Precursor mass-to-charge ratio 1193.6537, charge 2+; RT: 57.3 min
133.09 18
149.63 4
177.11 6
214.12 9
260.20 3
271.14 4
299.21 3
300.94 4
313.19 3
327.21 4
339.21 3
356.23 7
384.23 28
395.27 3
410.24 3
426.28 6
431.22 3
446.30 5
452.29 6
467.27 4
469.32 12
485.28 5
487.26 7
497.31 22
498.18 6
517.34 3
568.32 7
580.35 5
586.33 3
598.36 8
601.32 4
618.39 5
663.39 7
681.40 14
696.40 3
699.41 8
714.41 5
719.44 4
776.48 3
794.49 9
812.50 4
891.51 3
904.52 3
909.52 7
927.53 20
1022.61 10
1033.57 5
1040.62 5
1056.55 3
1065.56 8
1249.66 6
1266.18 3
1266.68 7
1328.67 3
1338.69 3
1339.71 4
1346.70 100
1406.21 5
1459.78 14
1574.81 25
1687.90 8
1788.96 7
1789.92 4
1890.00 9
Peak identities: [(260.20, "y2 +IK"), (446.30, "y4 +SV"), (517.34, "y5 +A"), (618.39, "y6 +T"), (719.44, "y7 +T"), (904.52, "y9 +NA"), (1033.57, "y10 +E"), (1346.70, "y13 +PTD"), (1459.78, "y14 +I"), (1574.81, "y15 +D"), (1687.90, "y16 +L"), (1788.96, "y17 +T"), (1890.00, "y18 +T"), (214.12, "b3 +AAA"), (327.21, "b4 +L"), (384.23, "b5 +G"), (497.31, "b6 +I"), (598.36, "b7 +T"), (699.41, "b8 +T"), (812.50, "b9 +L"), (927.53, "b10 +D"), (1040.62, "b11 +I"), (580.35, "b7-H2O"), (681.40, "b8-H2O"), (794.49, "b9-H2O"), (909.52, "b10-H2O"), (299.21, "a4"), (356.23, "a5"), (469.32, "a6"), (313.19, "int. AALG"), (431.22, "int. TTLD")]
Rank 1: AAALGITTLDIPTDENATTASVIK
How sure: 0.99
Lower-ranked matches: none in contention
Molecular formula: C103H176N26O38 | Calculated monoisotopic mass: 2385.2639 Da | Mass error: +12.1 ppm | Matched intensity: 68% | Backbone bonds with an ion: 16 of 23 | Measured neutral mass: 2385.293 Da

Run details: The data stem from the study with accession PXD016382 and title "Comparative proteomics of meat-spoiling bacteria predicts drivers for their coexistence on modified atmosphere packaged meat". Sample details: material: bacterial cells; medium: meat simulation medium; time: exponential growth phase. Protease used: trypsin. The instrument in this experiment was Q Exactive HF-X; ions were fragmented by HCD.